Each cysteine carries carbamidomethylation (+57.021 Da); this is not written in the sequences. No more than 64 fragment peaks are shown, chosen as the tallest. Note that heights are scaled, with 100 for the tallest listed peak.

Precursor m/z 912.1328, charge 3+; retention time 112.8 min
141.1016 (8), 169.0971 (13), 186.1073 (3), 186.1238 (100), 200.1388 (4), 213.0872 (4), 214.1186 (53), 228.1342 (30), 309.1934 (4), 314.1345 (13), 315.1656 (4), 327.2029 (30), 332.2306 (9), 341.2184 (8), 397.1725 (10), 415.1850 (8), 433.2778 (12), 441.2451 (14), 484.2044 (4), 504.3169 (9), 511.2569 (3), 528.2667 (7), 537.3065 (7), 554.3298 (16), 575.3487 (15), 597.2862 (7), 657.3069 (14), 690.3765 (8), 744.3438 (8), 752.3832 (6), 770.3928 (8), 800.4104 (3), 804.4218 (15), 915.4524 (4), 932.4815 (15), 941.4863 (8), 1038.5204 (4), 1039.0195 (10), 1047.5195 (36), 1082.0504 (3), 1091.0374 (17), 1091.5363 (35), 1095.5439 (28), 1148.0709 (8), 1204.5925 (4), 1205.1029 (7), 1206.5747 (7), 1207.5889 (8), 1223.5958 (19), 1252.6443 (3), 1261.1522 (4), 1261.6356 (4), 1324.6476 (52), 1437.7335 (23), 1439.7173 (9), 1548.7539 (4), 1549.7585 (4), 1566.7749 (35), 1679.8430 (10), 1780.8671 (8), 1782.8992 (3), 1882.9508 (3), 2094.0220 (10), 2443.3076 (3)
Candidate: NVLNLSPDTTIEITQYQNDAATGKK
Conf.: high, 99%
Modifications: none; Chemical formula: C117H192N32O43; Share of listed intensity explained: 85%; From protein: FecR protein domain-containing protein (B9G79_06095, A0A1Z3N6U7); Neutral mass: 2733.377 Da; Order not shown by the fragments: N1-V2, P7-D8, G23-K25
Labelled peaks: a2 at 186.1238; internal-LN-CO at 200.1388; internal-PD at 213.0872; b2 at 214.1186; internal-LN at 228.1342; b3-H2O at 309.1934; internal-PDT at 314.1345; internal-NLS at 315.1656; b3 at 327.2029; y3 at 332.2306; internal-LNL at 341.2184; internal-PDTT at 415.1850; y4 at 433.2778; b4 at 441.2451; y5 at 504.3169; internal-PDTTI at 528.2667; b5-NH3 at 537.3065; b5 at 554.3298; y6 at 575.3487; internal-PDTTIE at 657.3069; y7 at 690.3765; y8 at 804.4218; y9-NH3 at 915.4524; y9 at 932.4815; y17++ at 941.4863; b10-NH3 at 1038.5204; y19-NH3++ at 1039.0195; y19++ at 1047.5195; y20++ at 1091.0374; y20++ isotope at 1091.5363; y10 at 1095.5439; y22++ at 1204.5925; y22++ isotope at 1205.1029; y11-NH3 at 1206.5747; y11 at 1223.5958; y23-NH3++ at 1252.6443; y23++ at 1261.1522; y12 at 1324.6476; y13 at 1437.7335; y14-H2O at 1548.7539; y14-NH3 at 1549.7585; y14 at 1566.7749; y15 at 1679.8430; y19 at 2094.0220

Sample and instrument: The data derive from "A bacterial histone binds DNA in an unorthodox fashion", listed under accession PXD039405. Sample conditions: organism: Bdellovibrio bacteriovorus; material: cells; extract: whole cell extract; method: Q Exactive, HCD, 120 min gradient. Enzyme used for proteolysis: trypsin. Dissociation method: HCD.